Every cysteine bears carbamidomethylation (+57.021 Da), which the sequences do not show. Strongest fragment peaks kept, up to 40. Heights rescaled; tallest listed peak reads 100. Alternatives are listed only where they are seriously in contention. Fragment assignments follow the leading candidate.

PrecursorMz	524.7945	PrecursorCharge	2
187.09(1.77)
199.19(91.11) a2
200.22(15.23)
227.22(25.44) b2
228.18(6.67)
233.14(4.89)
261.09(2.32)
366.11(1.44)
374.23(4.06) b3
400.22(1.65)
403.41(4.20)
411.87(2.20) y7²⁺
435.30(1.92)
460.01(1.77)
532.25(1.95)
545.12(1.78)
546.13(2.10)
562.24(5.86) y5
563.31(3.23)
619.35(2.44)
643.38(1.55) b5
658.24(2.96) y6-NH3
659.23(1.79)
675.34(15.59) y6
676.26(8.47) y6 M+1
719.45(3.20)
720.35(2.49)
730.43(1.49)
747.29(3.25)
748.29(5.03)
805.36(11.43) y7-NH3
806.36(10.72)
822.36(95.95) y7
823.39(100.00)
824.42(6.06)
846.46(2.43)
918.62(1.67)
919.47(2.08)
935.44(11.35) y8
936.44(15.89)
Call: IIFLRDSQG 99%
Chemical formula: C47H77N13O14
Backbone bonds with an ion: 5 of 8
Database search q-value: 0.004
Termini: one end was not made by the enzyme

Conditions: Species sampled: Sus scrofa domesticus. Experimental condition: strain: Duroc; material: seminal plasma extracellular vesicles; method: nano-LC C18, Orbitrap Fusion Lumos, positive mode, data-dependent acquisition. Proteolytic enzyme: trypsin. Fragmentation method: HCD. Fragment m/z values are accurate only to about 0.5.